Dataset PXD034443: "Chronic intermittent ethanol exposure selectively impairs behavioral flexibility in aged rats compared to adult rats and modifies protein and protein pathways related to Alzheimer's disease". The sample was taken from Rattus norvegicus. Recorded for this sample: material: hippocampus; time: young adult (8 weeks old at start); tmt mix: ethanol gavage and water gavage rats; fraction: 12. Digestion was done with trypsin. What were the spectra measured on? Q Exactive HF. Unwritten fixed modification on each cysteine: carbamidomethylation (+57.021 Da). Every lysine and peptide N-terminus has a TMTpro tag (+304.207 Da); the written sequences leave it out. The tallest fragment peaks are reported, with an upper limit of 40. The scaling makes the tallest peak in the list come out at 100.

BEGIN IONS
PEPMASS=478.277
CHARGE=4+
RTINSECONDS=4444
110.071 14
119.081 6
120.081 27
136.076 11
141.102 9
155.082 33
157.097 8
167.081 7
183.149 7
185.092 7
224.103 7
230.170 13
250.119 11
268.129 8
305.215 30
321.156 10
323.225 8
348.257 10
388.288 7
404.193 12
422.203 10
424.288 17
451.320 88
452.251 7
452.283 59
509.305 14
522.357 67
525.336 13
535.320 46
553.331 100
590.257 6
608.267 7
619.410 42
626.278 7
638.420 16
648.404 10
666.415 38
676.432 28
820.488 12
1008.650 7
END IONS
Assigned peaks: 120.08: imm F; 155.08: int(PG); 157.10: int(PS-CO); 167.08: int(PS-H2O); 185.09: int(PS); 305.22: tag ion; 424.29: a1; 451.32: y1; 452.28: b1; 522.36: y2; 525.34: a2; 535.32: b2-H2O; 553.33: b2; 619.41: y3; 638.42: a3; 648.40: b3-H2O; 666.42: b3; 676.43: y4; 820.49: b5
Putative IDs:
#1 FTLPGPSTEGPAK [high, 99%]
Share of listed intensity explained: 77%; Observed mass: 1909.079 Da; Order taken from the database: P4-G5, P6-E9